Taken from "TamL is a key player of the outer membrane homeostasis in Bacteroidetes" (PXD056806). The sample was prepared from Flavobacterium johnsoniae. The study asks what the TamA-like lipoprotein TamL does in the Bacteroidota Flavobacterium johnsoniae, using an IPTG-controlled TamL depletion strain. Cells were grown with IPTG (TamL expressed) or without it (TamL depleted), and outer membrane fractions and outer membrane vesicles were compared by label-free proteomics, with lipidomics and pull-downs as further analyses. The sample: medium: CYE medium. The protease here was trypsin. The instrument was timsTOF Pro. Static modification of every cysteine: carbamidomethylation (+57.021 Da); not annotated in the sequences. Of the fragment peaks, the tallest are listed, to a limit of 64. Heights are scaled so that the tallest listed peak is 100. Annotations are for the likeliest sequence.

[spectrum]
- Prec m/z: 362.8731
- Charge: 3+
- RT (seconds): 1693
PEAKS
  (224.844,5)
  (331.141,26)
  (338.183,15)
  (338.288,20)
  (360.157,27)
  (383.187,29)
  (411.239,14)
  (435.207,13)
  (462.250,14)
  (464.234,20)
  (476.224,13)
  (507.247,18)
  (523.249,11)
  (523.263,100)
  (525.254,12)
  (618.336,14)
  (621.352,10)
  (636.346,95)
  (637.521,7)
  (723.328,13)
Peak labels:
523.263 y4
636.346 y5
618.336 y5-18
338.183 int. VTH
Likeliest peptide: IVTHISNFR - probable, 90%
Bond coverage: 2 of 8
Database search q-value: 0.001
Protein: N-acetyl-alpha-D-glucosaminyl L-malate synthase BshA (SAMN05444388_10250, A0A1M5IEC5)
Species: Flavobacterium johnsoniae
Order not shown by the fragments: I1-H4, S6-R9